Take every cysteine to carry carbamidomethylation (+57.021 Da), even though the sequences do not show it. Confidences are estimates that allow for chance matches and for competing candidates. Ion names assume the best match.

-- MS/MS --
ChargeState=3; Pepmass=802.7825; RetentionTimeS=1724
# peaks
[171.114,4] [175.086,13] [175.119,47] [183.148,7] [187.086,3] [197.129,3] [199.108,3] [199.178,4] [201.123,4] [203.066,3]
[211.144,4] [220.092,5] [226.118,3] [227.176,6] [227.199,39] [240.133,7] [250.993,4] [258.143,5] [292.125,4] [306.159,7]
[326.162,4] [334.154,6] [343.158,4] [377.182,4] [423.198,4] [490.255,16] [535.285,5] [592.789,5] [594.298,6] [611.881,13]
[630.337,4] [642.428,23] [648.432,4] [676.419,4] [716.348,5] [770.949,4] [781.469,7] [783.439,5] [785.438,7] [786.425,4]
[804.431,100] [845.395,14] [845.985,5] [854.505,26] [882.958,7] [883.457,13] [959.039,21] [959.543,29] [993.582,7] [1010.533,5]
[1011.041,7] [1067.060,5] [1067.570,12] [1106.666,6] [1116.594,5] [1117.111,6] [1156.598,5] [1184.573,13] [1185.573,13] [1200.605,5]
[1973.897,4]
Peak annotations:
175.119  y1
642.428  y6
854.505  y8
611.881  y11²⁺
676.419  y12²⁺
781.469  y14²⁺
845.985  y15²⁺
959.039  y17²⁺
716.348  b5
845.395  b6
423.198  b6²⁺
1184.573  b9
592.789  b9²⁺
882.958  b14²⁺
1010.533  b17²⁺
1067.060  b18²⁺
1116.594  b19²⁺
993.582  y9-NH3
1106.666  y10-NH3
334.154  a2
883.457  b14²⁺ M+1
959.543  y17²⁺ M+1
1011.041  b17²⁺ M+1
1067.570  b18²⁺ M+1
1185.573  b9 M+1
Likeliest peptide: (fo)-FWKPEEPIEVIRPDIAALVR
Confidence: 0.85
Molecular formula: C113H176N28O30
Calculated monoisotopic mass: 2405.3107 Da
Mass error: +6.2 ppm
Cleavages seen: 10 of 19
Precursor neutral mass: 2405.326 Da
Residues the ladder does not order: F1-K3, P4-E5, P7-I8, V10-R12, P13-D14, I15-A17

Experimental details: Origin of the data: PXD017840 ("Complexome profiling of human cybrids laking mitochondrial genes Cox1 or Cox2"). Derived from Homo sapiens. Experimental condition: run type: fraction series; strain: 143B osteosarcoma-derived cybrid; genotype: lacking mitochondrial MT-CO1 (Cox1); extract: blue-native gel slice, in-gel tryptic digest; fraction: 31. enzyme=trypsin. Acquired on Q Exactive with HCD.